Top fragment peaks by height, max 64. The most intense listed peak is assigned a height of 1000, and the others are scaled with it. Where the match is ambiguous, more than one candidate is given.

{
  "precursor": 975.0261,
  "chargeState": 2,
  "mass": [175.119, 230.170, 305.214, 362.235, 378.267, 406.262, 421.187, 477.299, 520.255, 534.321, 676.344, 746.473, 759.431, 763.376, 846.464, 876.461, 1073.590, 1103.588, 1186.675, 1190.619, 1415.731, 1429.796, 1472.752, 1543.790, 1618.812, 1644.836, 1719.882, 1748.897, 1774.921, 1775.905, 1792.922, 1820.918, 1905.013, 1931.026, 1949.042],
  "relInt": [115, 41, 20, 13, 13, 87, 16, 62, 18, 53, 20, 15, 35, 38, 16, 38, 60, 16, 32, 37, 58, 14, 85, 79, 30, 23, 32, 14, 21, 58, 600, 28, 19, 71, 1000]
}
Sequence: (+304.21)-TAGPQSQVLSGVVMDR
ID confidence: confident, 99%
Elemental formula: C76[13C]7H142N22[15N]2O27S
Calculated monoisotopic mass: 1948.0373 Da
Share of listed intensity explained: 67%
From protein: Alpha-adducin (ADD1, A0A9F2R4E5)
Organism: Python bivittatus
Peak identities:
  1949.042 p
  175.119 y1
  406.262 b1
  1472.752 y14
  1543.790 y15
  477.299 b2
  1073.590 b8
  1415.731 y13
  534.321 b3
  763.376 y7
  876.461 y8
  1190.619 y11
  759.431 b5
  1186.675 b9
  1774.921 b15
  676.344 y6
  305.214 intact tag
  520.255 y4
  1103.588 y10
  421.187 y3
  846.464 b6
  1429.796 b12
  378.267 a1

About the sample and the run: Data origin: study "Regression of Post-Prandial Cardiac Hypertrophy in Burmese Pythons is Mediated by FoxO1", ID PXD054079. The analysed material came from Python bivittatus. Sample details: material: heart ventricle tissue; mixed: pooled feeding timepoints (TMT multiplex). The protein sample was treated with trypsin for digestion. Instrument | Q Exactive HF-X. Fragment peaks have been charge-reduced to 1+ wherever their charge could be determined.